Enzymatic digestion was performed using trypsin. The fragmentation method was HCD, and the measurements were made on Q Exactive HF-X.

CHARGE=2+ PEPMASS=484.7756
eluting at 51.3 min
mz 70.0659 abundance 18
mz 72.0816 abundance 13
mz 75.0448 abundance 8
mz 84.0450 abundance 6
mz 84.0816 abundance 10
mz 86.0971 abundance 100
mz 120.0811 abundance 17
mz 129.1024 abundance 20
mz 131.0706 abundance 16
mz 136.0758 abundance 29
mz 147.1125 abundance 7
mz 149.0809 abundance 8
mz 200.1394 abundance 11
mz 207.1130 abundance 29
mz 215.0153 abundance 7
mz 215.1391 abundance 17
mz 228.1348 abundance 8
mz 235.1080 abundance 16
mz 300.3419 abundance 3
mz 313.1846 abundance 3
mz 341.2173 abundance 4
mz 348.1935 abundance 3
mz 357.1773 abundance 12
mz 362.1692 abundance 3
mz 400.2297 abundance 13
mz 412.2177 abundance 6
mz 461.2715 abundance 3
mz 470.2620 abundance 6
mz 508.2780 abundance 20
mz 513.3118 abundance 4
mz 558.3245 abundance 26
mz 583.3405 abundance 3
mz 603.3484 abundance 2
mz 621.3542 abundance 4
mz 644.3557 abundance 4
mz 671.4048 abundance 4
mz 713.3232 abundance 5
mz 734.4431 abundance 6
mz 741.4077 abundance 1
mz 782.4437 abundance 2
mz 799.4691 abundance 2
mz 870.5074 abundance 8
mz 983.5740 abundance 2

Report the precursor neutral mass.
It comes to 967.537 Da, via (m/z − 1.00728) × 2.

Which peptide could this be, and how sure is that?
AYLLPYTK
Assignment confidence: 99%

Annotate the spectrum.
imm(P) at 70.0659; imm(K-NH3) at 84.0816; imm(L/I) at 86.0971; y1-H2O at 129.1024; imm(Y) at 136.0758; y1 at 147.1125; a2 at 207.1130; b2 at 235.1080; b3 at 348.1935; internal PYT at 362.1692; b4 at 461.2715; y4 at 508.2780; b5 at 558.3245; y5-H2O at 603.3484; y5 at 621.3542; y6 at 734.4431